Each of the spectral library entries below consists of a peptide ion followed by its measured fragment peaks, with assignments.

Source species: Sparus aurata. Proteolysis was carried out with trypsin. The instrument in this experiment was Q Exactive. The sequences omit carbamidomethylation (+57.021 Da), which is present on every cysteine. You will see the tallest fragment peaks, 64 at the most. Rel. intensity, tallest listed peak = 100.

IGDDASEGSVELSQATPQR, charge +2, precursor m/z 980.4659
135.8757 : 6
138.3794 : 6
144.3300 : 16
147.1117 : 10
153.6482 : 7
159.9417 : 6
175.1180 : 8 "y1+"
185.1362 : 7
196.4524 : 14
199.0706 : 9
216.0312 : 7
216.0962 : 8
240.2232 : 7
282.8835 : 10
282.8968 : 8
331.1245 : 7
364.1180 : 7
364.1603 : 8
400.2280 : 33 "y3+"
442.0149 : 14
501.2749 : 11 "y4+"
572.0889 : 7
572.3137 : 11 "y5+"
580.7194 : 6
587.0964 : 8
723.3108 : 11
785.8259 : 20
787.4012 : 21 "y7+"
867.4235 : 8
900.4799 : 9 "y8+"
901.4836 : 10 "y8+ 13C"
916.5192 : 100
958.4702 : 8
970.8990 : 13
1029.5270 : 45 "y9+"
1074.3523 : 8
1128.5935 : 12 "y10+"
1215.6171 : 13 "y11+"
1251.5270 : 12
1272.6466 : 44 "y12+"
1401.6876 : 21 "y13+"
1442.6262 : 8 "b15-NH3+"
1488.7146 : 28 "y14+"
1767.9526 : 13
1768.1848 : 12
2010.4171 : 9
Chance of being right: 99%

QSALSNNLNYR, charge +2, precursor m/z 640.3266
101.0710 : 9 "a1+"
102.0550 : 6
110.0713 : 5
120.0806 : 6
129.1019 : 100
130.0859 : 8
133.0426 : 3
136.0753 : 10 "imm Y"
147.1123 : 18
155.0809 : 3
170.0919 : 4
171.0757 : 3
171.1121 : 11
173.1280 : 5
175.1184 : 8 "y1+"
181.0963 : 6
185.0915 : 3
188.1023 : 3 "a2+"
198.0866 : 7 "b2-H2O+"
198.1229 : 6
199.1070 : 15
201.0864 : 3
201.1227 : 7
203.1017 : 3
216.0972 : 7 "b2+"
216.1335 : 20
226.1540 : 6
244.1647 : 22
249.1591 : 3
251.1130 : 3
254.1483 : 3
260.1960 : 8
269.1233 : 5 "b3-H2O+"
287.1338 : 6 "b3+"
338.1811 : 4 "y2+"
346.1739 : 3
355.1961 : 6
382.1743 : 4
433.2535 : 3
446.2952 : 5
452.2231 : 5 "y3+"
475.2257 : 3
532.7831 : 23
565.3085 : 4 "y4+"
622.8076 : 4
631.3151 : 18 "parent-H2O++"
648.3520 : 6
679.3477 : 5 "y5+"
702.3535 : 9
719.3892 : 8
787.3589 : 5
793.3923 : 7 "y6+"
863.4013 : 3 "y7-NH3+"
866.4587 : 18
880.4230 : 27 "y7+"
906.4388 : 3
958.4528 : 3
967.5105 : 10
993.5077 : 7 "y8+"
1007.4896 : 5
1035.4860 : 12
1046.5431 : 3 "y9-H2O+"
1064.5553 : 41
1151.5751 : 3 "y10+"
Chance of being right: 90%

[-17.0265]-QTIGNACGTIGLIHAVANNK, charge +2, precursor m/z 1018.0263
143.0806 : 12
144.0784 : 13
144.3294 : 33
144.3341 : 15
147.1120 : 20 "y1+"
159.0904 : 14
171.1116 : 16
173.5693 : 13
175.1180 : 24
183.1484 : 16
185.1277 : 15
195.0758 : 13 "b2-H2O+"
196.4527 : 31
199.1067 : 15
219.4444 : 13
226.1176 : 23
242.1484 : 21 "int(AVA)"
261.1552 : 22 "y2+"
272.4478 : 13
282.8871 : 30
285.1530 : 20 "int(IGN)"
326.1691 : 16 "b3+"
340.7991 : 15
357.1765 : 14
375.1970 : 23 "y3+"
394.2072 : 14
412.2170 : 14
424.2164 : 15
430.2266 : 15
442.0262 : 41
446.2334 : 42 "y4+"
453.2172 : 16
497.2336 : 28 "b5+"
511.2266 : 17
568.2693 : 100 "b6+"
591.3597 : 20
616.3386 : 16 "y6+"
660.3996 : 14
698.3531 : 16
720.5751 : 14
720.8477 : 13
753.3964 : 58 "y7+"
769.9005 : 23 "y15++"
785.7939 : 29
801.3747 : 18
821.4081 : 18
847.5544 : 16
868.4672 : 18
985.1347 : 17
985.4742 : 15
1036.5870 : 46 "y10+"
1077.5654 : 18
1092.5292 : 17
1144.6335 : 40
1307.7289 : 34 "y13+"
1321.6360 : 27
1406.0887 : 22
1467.7634 : 25 "y14+"
1491.7491 : 39
1768.1227 : 37
Chance of being right: 99%